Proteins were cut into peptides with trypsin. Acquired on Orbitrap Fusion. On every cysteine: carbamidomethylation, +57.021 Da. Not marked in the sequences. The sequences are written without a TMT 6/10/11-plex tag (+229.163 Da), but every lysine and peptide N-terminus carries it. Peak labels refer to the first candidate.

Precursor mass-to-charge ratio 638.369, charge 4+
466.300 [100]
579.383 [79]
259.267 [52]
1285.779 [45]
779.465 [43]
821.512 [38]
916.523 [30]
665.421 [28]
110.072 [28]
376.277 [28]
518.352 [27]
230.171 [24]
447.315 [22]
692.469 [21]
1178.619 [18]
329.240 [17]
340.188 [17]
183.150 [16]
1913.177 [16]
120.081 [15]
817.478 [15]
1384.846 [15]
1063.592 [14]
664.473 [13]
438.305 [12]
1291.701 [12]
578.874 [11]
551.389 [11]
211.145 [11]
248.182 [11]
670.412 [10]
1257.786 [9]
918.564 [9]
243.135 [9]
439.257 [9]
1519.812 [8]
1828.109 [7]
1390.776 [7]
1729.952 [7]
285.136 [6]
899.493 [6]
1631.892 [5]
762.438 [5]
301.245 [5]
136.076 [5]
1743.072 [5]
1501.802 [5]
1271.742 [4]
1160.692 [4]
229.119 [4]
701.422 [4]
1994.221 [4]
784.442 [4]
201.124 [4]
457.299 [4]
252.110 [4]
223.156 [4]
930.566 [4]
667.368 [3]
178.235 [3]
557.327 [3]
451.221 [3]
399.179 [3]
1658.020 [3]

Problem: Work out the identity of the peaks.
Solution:
m/z 376.28: y1 +K
m/z 447.32: y2 +A
m/z 518.35: y3 +A
m/z 665.42: y4 +F
m/z 779.47: y5 +N
m/z 916.52: y6 +H
m/z 1063.59: y7 +F
m/z 1178.62: y8 +D
m/z 1291.70: y9 +I
m/z 1390.78: y10 +V
m/z 1519.81: y11 +E
m/z 1729.95: y13 +PL
m/z 329.24: b1 +V
m/z 466.30: b2 +H
m/z 579.38: b3 +L
m/z 692.47: b4 +I
m/z 821.51: b5 +E
m/z 918.56: b6 +P
m/z 1160.69: b8 +LE
m/z 762.44: y5-NH3
m/z 899.49: y6-NH3
m/z 1501.80: y11-H2O
m/z 301.25: a1
m/z 438.31: a2
m/z 551.39: a3
m/z 664.47: a4
m/z 183.15: int PL-CO
m/z 201.12: int EV-CO
m/z 211.15: int PL
m/z 229.12: int EV
m/z 243.14: int IE
m/z 252.11: int HN
m/z 285.14: int FH
m/z 340.19: int IEP
m/z 399.18: int FHN
m/z 439.26: int PLEV
m/z 667.37: int PLEVID
m/z 110.07: immonium H
m/z 120.08: immonium F
m/z 230.17: cleaved tag

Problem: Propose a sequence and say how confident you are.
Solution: VHLIEPLEVIDFHNFAAK
Match probability: 99%
Other contenders: -

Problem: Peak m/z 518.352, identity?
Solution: It is y3 at m/z 518.352: the last 3 residues (AAK), charge 1+.

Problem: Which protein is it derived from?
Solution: UDP-N-acetylglucosamine 2-epimerase (mnaA, P39131), residues 259 to 276.